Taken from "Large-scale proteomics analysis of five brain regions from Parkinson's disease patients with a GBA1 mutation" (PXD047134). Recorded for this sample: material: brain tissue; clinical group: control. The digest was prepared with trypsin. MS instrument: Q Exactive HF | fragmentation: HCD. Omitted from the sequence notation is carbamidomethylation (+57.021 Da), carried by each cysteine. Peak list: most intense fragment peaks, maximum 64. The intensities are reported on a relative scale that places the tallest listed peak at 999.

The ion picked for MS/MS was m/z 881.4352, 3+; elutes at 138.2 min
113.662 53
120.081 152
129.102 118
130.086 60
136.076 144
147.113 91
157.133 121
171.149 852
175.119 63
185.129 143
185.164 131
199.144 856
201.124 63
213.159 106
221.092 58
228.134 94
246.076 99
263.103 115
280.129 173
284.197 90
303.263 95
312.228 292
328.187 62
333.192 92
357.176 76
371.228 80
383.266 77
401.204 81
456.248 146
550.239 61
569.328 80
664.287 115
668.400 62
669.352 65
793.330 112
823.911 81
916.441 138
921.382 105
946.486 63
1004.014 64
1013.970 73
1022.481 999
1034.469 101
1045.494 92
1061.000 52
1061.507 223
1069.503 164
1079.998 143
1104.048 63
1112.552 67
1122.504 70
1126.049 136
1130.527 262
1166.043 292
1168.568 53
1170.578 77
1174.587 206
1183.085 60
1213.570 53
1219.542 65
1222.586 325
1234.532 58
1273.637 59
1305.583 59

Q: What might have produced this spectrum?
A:
* VVLATDPDADRLAAAELQENGCWK, probability 99%

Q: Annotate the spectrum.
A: 147.113 is y1, 333.192 is y2, 550.239 is y4, 664.287 is y5, 793.330 is y6, 921.382 is y7, 1034.469 is y8, 1234.532 is y10, 1305.583 is y11, 916.441 is y16^2, 1022.481 is y18^2, 1079.998 is y19^2, 1130.527 is y20^2, 1166.043 is y21^2, 1222.586 is y22^2, 199.144 is b2, 312.228 is b3, 383.266 is b4, 669.352 is b13^2, 129.102 is y1-H2O, 130.086 is y1-NH3, 1013.970 is y18-NH3^2, 1213.570 is y22-H2O^2, 171.149 is a2, 157.133 is LA-CO internal, 185.129 is LA internal, 185.164 is VL-CO internal, 213.159 is VL internal, 284.197 is VLA internal, 401.204 is LATD internal